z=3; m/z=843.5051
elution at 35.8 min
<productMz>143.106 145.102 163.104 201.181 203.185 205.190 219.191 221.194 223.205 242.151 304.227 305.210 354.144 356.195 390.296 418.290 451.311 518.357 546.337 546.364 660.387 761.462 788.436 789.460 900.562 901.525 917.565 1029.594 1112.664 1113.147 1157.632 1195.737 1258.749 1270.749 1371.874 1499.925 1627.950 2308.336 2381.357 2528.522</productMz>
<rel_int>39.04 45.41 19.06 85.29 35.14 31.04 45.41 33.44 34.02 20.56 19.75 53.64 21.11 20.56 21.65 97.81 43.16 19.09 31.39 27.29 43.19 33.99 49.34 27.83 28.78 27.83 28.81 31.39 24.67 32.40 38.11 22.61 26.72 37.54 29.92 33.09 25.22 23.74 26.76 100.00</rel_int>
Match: [+304.2054]-LQNQLQGAIVIERPNVK[+304.2054] [0.99]
PTMs: an iTRAQ 8-plex tag on the N-terminus and an iTRAQ 8-plex tag on K17
Mass error: -4.9 ppm
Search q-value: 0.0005
Species: Felis catus
Measured neutral mass: 2527.493 Da
Fragment assignments: y1 = 451.311, y4 = 761.462, y5 = 917.565, y8 = 1258.749, y9 = 1371.874, y11 = 1499.925, y12 = 1627.950, b1 = 418.290, b2 = 546.364, b3 = 660.387, b4 = 788.436, b5 = 901.525, b6 = 1029.594, b8 = 1157.632, b9 = 1270.749, y5-NH3 = 900.562, a1 = 390.296, a2 = 518.357, intact tag = 305.210

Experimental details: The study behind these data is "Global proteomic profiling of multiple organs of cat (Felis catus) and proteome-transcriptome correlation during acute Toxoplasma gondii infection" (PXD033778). Sample species: Felis catus. Sample details: time: 7 days post-infection. Protease: trypsin. Acquired on TripleTOF 5600.